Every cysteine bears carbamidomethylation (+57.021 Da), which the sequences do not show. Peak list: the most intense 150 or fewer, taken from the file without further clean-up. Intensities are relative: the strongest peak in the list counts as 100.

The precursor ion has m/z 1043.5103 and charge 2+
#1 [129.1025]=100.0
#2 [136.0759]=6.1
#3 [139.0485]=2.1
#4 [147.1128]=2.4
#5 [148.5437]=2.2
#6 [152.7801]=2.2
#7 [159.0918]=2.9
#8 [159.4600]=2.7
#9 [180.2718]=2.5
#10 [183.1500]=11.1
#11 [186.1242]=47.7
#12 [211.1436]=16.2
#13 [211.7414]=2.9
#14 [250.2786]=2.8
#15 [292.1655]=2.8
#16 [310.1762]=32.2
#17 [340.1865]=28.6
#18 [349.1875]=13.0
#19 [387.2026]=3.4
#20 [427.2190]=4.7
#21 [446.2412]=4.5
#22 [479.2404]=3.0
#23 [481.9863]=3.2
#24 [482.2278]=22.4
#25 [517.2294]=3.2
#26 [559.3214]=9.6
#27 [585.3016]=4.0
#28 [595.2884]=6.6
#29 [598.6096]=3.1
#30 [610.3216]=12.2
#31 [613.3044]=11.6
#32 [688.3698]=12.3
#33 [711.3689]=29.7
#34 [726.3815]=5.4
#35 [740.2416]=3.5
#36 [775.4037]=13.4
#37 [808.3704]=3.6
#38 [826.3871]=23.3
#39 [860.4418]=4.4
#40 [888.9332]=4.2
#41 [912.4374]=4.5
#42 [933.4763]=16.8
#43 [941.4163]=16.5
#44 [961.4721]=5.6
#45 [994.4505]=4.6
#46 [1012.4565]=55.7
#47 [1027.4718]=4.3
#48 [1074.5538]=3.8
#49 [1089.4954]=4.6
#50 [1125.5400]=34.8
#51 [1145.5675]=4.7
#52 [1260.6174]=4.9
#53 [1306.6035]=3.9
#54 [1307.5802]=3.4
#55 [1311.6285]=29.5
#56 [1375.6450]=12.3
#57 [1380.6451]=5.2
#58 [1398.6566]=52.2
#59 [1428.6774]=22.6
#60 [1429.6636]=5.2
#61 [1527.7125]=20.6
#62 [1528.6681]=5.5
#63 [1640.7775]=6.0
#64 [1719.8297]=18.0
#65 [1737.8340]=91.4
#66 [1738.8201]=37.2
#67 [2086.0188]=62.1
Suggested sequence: YGKPLESWIADDTKGDYK
ID confidence: 99%
Close rivals: -
Mods: none; Theoretical neutral mass: 2085.0055 Da; Backbone bonds with an ion: 15 of 17; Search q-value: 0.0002; Order taken from the database: Y1-G2, G15-D16
Peaks accounted for:
| m/z | ion |
|---|---|
| 147.1128 | y1 |
| 310.1762 | y2 |
| 482.2278 | y4 |
| 610.3216 | y5 |
| 711.3689 | y6 |
| 826.3871 | y7 |
| 941.4163 | y8 |
| 1012.4565 | y9 |
| 1125.5400 | y10 |
| 1311.6285 | y11 |
| 1398.6566 | y12 |
| 1527.7125 | y13 |
| 1640.7775 | y14 |
| 1737.8340 | y15 |
| 933.4763 | y16(2+) |
| 349.1875 | b3 |
| 446.2412 | b4 |
| 559.3214 | b5 |
| 688.3698 | b6 |
| 775.4037 | b7 |
| 961.4721 | b8 |
| 1074.5538 | b9 |
| 1260.6174 | b11 |
| 1375.6450 | b12 |
| 888.9332 | b16(2+) |
| 129.1025 | y1-18 |
| 292.1655 | y2-18 |
| 808.3704 | y7-18 |
| 994.4505 | y9-18 |
| 1380.6451 | y12-18 |
| 1719.8297 | y15-18 |
| 2086.0188 | parent |
| 183.1500 | int(PL-28) |
| 186.1242 | int(GK) |
| 211.1436 | int(PL) |
| 340.1865 | int(PLE) |
| 387.2026 | int(SWI) |
| 427.2190 | int(PLES) |
| 726.3815 | int(PLESWI) |
| 136.0759 | immonium Y |
| 159.0918 | immonium W |

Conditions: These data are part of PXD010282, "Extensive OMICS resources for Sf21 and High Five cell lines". Species in the dataset: Spodoptera frugiperda and Trichoplusia ni. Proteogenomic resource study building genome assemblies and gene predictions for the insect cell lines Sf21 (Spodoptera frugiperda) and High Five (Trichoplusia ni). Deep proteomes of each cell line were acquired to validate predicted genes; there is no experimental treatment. Recorded for this sample: strain: High Five; material: cells; extract: tryptic peptides, high pH reversed-phase prefractionated; method: MaxQuant Andromeda peak list, HCD FTMS. The peptides come from proteins digested with trypsin. Charge deconvolution was applied to those fragments whose charge was readable.